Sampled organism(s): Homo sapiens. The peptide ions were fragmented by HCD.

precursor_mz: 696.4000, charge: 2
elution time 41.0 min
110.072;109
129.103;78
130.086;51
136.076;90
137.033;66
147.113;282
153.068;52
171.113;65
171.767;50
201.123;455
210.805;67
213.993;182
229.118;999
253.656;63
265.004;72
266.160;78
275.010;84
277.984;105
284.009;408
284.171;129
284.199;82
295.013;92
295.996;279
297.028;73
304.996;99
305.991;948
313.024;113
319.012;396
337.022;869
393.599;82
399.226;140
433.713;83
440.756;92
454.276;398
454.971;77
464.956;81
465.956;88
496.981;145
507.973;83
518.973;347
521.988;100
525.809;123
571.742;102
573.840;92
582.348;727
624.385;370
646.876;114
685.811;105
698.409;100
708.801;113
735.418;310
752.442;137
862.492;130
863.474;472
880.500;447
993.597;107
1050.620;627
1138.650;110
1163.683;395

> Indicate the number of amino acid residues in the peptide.
Residues: 13.

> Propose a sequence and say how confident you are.
VELGLQQGIGLHK 0.90

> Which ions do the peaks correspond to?
110.07 immonium H
129.10 y1-H2O
130.09 y1-NH3
147.11 y1
171.11 int LG
201.12 a2
229.12 b2
266.16 y2-H2O
284.17 y2
284.20 int LGL
399.23 b4
440.76 y8^2
454.28 y4
525.81 y10^2
573.84 y11-NH3^2
582.35 y11^2
624.39 y6
646.88 y12^2
735.42 y7-NH3
752.44 y7
863.47 y8-NH3
880.50 y8
993.60 y9
1050.62 y10
1163.68 y11

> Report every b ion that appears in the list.
b2 and b4.

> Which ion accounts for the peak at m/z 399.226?
The signal at m/z 399.226 is annotated b4: the first 4 residues (VELG), charge 1+.